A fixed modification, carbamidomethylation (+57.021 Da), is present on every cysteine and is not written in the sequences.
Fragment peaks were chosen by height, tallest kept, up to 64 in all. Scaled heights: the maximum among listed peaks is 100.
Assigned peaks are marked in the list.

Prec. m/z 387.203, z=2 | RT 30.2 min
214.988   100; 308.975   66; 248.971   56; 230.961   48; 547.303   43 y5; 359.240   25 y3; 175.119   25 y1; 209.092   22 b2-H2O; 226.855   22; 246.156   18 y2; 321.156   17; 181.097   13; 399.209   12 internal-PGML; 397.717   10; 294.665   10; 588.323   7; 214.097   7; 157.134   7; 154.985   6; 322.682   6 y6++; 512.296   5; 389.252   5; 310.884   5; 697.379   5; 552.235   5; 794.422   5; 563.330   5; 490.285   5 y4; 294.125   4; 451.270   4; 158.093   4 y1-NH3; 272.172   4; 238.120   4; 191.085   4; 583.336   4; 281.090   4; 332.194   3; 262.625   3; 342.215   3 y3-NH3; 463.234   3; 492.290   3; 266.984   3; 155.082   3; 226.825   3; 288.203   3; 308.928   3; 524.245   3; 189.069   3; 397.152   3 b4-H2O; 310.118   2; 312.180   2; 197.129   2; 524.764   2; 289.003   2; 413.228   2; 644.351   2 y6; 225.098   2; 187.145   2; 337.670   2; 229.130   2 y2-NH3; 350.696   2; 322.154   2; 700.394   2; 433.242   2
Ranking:
  EPGMLAR	confident
Mods: none
Elemental formula: C32H56N10O10S
Monoisotopic mass: 772.3902 Da
Intensity explained: 26%
Backbone bonds with an ion: 6 of 6
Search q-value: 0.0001
Observed mass: 772.391 Da

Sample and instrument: Species sampled: Escherichia coli. Experimental condition: material: cells. Digested with trypsin. The spectra were recorded with HCD fragmentation.